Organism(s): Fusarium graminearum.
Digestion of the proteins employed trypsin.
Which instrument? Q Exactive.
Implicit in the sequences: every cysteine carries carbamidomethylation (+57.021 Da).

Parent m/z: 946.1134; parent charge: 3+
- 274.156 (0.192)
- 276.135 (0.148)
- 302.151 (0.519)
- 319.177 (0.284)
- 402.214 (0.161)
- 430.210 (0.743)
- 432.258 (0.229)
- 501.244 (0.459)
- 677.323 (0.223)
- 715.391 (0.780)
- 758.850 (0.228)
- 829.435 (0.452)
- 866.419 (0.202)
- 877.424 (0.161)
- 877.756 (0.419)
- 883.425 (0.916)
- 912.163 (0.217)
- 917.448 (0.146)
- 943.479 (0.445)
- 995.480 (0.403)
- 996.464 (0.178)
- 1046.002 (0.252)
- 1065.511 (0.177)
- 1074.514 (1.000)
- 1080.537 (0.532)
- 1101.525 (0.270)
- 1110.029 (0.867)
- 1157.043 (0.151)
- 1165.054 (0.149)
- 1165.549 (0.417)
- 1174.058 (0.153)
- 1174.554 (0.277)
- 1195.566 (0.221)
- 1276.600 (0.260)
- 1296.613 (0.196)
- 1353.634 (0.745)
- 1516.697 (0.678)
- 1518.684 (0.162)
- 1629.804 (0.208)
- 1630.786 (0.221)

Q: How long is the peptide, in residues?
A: Length: 27 residues.

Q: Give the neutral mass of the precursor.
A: From (m/z − 1.00728) × 3 we get 2835.318 Da.

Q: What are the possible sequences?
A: STPGFQAGTTGTTLYGTDHNNPWGSIR (0.99)

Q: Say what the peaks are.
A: 276.135: internal FQ, 302.151: internal PGF, 430.210: internal PGFQ, 432.258: y4, 501.244: internal PGFQA, 677.323: y12++, 715.391: y6, 758.850: y13++, 829.435: y7, 883.425: y25+++, 943.479: y8, 995.480: y18++, 1046.002: y19++, 1065.511: y20-H2O++, 1074.514: y20++, 1080.537: y9, 1101.525: y21-NH3++, 1110.029: y21++, 1165.054: y22-H2O++, 1165.549: y22-NH3++, 1174.058: y22++, 1174.554: y22++ isotope, 1195.566: y10, 1296.613: y11, 1353.634: y12, 1516.697: y13